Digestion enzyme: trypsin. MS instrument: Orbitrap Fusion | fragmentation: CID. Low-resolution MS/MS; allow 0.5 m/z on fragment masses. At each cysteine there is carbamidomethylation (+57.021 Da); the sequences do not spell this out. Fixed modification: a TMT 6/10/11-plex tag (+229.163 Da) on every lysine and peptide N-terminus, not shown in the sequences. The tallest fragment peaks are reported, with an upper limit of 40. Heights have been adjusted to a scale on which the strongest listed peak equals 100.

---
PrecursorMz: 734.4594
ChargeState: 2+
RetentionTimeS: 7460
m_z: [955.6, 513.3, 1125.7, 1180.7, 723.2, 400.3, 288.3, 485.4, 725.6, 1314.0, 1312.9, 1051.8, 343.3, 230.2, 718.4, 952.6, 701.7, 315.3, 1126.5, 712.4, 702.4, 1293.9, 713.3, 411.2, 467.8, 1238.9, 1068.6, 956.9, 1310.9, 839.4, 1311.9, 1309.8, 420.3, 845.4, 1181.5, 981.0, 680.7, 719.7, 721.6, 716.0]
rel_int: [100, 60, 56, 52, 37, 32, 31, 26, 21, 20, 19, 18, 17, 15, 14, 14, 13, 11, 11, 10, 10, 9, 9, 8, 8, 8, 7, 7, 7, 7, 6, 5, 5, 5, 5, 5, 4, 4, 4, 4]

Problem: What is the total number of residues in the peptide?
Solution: Length: 11 residues.

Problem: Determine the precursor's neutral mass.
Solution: 1466.904 Da, which is the difference m/z − 1.00728 multiplied by 2.

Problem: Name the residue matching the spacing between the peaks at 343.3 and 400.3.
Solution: Spacing 57.0 -> glycine (G), residue mass 57.0.

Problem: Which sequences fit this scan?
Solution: IGLPQTLVELR (prob. 99%)

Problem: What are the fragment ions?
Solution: {"y2": 288.3, "a1": 315.3, "b1": 343.3, "b2": 400.3, "a3": 485.4, "b3": 513.3, "y6-18": 712.4, "b5-17": 721.6, "precursor-18^2": 725.6, "b6": 839.4, "b7": 952.6, "y8": 955.6, "b8": 1051.8, "y9": 1068.6, "y10": 1125.7, "y10+i": 1126.5, "b9": 1180.7, "b10": 1293.9}

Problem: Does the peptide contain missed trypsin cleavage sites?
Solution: Count: 0.

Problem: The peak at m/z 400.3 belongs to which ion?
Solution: The ion at m/z 400.3 is b2, corresponding to the first 2 residues (IG), charge 1+.